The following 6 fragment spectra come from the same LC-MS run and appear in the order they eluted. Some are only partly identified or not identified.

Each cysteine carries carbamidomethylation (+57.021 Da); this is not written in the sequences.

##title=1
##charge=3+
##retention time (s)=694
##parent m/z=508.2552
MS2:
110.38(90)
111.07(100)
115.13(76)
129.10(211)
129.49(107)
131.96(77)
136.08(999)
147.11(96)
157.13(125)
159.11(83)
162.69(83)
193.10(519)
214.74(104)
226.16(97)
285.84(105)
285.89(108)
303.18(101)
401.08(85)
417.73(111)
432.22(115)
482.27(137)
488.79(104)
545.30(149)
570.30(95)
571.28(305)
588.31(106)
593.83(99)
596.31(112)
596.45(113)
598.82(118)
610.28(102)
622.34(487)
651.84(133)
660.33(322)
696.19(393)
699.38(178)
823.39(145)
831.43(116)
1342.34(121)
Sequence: RLEGDKYDLEQR with an M+1 precursor - very likely
Molecular formula: C64H104N20O23
Explained intensity: 34%
What each peak is: 136.08 (immonium Y), 660.33 (y5), 571.28 (b5), 699.38 (b6), 545.30 (y4), 823.39 (y6), 432.22 (y3), 303.18 (y2)

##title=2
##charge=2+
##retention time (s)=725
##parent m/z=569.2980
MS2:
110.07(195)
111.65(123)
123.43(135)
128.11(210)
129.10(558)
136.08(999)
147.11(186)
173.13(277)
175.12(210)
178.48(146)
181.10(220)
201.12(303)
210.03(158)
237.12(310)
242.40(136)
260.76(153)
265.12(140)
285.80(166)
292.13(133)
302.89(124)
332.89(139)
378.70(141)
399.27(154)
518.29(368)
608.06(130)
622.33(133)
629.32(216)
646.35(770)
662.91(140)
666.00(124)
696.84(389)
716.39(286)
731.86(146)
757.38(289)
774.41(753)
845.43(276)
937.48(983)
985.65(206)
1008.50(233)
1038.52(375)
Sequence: VTYQQTVE[Methyl]R - very likely
Molecular formula: C49H80N14O17
Explained intensity: 56%
What each peak is: 136.08 (immonium Y), 937.48 (y7), 646.35 (y5), 774.41 (y6), 1038.52 (y8), 518.29 (y4), 237.12 (internal TY-CO), 201.12 (b2), 757.38 (y6-NH3), 173.13 (a2), 629.32 (y5-NH3), 175.12 (y1), 378.70 (y6-H2O(2+)), 265.12 (internal TY), 292.13 (internal YQ)

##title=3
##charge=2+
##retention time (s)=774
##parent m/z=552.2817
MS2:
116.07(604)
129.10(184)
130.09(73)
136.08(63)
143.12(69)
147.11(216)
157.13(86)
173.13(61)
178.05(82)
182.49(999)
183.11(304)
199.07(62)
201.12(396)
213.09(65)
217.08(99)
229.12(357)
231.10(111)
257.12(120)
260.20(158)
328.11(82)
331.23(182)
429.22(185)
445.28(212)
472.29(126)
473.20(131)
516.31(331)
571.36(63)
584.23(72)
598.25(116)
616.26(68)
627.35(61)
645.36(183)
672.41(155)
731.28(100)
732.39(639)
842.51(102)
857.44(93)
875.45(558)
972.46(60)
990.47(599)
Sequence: LDE[Methyl]AESNALK - very likely
Molecular formula: C46H78N12O19
Explained intensity: 50%
What each peak is: 732.39 (y7), 990.47 (y9), 875.45 (y8), 201.12 (a2), 229.12 (b2), 147.11 (y1), 445.28 (y4), 429.22 (y8-H2O(2+)), 129.10 (y1-H2O), 331.23 (y3), 260.20 (y2), 217.08 (internal ES), 857.44 (y8-H2O), 130.09 (y1-NH3), 199.07 (internal ES-H2O), 972.46 (y9-H2O)

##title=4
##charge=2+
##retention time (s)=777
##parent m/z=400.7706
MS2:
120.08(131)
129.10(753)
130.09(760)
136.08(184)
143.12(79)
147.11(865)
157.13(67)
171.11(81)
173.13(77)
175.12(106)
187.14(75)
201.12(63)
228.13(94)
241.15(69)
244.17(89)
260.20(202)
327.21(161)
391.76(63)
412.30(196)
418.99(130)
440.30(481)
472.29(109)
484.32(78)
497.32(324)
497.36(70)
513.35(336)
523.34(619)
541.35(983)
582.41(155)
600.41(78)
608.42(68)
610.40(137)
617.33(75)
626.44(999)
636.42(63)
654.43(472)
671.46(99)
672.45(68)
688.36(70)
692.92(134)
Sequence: RGILTLK - likely
What each peak is: 626.44 (a6), 541.35 (b5), 147.11 (y1), 130.09 (y1-NH3), 129.10 (y1-H2O), 523.34 (b5-H2O), 440.30 (b4), 654.43 (b6), 513.35 (a5), 260.20 (y2), 412.30 (a4), 327.21 (b3), 171.11 (internal GI), 143.12 (internal GI-CO), 636.42 (b6-H2O), 391.76 (precursor-H2O(2+))

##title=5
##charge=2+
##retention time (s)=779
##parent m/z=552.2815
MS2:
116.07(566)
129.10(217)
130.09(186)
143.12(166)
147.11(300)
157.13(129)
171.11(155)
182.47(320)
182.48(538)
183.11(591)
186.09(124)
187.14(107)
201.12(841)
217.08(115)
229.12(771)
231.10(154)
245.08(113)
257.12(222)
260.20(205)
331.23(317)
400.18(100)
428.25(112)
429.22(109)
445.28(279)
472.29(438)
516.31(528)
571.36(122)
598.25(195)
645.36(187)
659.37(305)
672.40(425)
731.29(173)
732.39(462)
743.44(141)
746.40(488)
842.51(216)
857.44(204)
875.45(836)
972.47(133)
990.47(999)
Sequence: LDEAE[Methyl]SNALK - toss-up / LDE[Methyl]AESNALK - toss-up
Same sequence; the site is what is uncertain.
What each peak is under the best match: 990.47 (y9), 201.12 (a2), 875.45 (y8), 229.12 (b2), 746.40 (y7), 331.23 (y3), 147.11 (y1), 445.28 (y4), 129.10 (y1-H2O), 260.20 (y2), 857.44 (y8-H2O), 130.09 (y1-NH3), 231.10 (internal E[Methyl]S), 972.47 (y9-H2O), 186.09 (internal NA), 217.08 (internal DE-CO), 245.08 (internal DE), 428.25 (y4-NH3), 429.22 (y8-H2O(2+))

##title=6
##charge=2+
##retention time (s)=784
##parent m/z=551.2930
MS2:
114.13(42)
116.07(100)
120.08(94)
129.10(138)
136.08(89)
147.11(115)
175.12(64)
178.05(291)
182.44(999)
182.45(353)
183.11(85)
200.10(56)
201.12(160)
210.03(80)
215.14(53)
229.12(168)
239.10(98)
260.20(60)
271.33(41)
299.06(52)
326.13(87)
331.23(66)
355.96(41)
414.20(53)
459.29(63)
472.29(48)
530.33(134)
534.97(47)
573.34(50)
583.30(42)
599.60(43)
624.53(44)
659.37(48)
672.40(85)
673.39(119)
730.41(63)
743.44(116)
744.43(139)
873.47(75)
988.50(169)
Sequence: LDEAE[Methyl]AQALK - toss-up / LDE[Methyl]AEAQALK - toss-up
Same sequence; the site is what is uncertain.
What each peak is under the best match: 988.50 (y9), 229.12 (b2), 201.12 (a2), 744.43 (y7), 129.10 (y1-H2O), 530.33 (y5), 673.39 (y6), 147.11 (y1), 873.47 (y8), 331.23 (y3), 459.29 (y4), 260.20 (y2), 414.20 (internal AE[Methyl]AQ)

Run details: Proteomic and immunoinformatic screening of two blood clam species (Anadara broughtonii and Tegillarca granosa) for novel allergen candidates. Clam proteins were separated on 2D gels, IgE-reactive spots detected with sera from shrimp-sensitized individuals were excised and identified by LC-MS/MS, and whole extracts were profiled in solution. Lyophilized clam soft tissue; 2D gel spots excised, Coomassie stained, in-gel trypsin digested, C18 StageTip desalted; nanoLC (EASY-nLC 1000, C18) coupled to Q Exactive HF MS/MS. In-solution S-Trap digests run on Orbitrap Exploris 240. Enzyme used for proteolysis: trypsin. The experiment used Orbitrap Exploris 240 as its mass spectrometer.